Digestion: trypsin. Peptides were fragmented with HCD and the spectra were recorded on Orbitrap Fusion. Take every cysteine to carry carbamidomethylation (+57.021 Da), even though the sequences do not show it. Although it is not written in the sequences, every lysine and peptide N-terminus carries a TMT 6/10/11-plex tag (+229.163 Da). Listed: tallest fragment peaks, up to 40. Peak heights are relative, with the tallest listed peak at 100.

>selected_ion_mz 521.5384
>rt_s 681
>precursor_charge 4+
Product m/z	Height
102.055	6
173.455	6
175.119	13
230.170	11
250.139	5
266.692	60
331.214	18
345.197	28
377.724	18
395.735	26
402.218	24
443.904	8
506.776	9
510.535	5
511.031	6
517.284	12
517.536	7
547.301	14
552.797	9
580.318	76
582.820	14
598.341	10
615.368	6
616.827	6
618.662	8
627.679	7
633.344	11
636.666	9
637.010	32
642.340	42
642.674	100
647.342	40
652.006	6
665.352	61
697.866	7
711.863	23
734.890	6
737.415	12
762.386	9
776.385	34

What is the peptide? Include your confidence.
DGPVRPQNAEEEKR - very high

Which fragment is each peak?
580.32 -> y13+++ | 665.35 -> y9++ | 266.69 -> y2++ | 647.34 -> b10++ | 776.39 -> b12++ | 637.01 -> b13+++ | 345.20 -> b1 | 395.74 -> y4++ | 402.22 -> b2 | 711.86 -> b11++ | 331.21 -> y3++ | 377.72 -> b5++ | 547.30 -> b8++ | 582.82 -> b9++ | 175.12 -> y1 | 517.28 -> parent-NH3++++ | 737.42 -> b5-NH3 | 230.17 -> tag ion | 598.34 -> b4 | 552.80 -> y7++ | 443.90 -> y9+++ | 517.54 -> parent-NH3++++ isotope | 734.89 -> y10-NH3++ | 616.83 -> y8++ | 102.06 -> Imm-E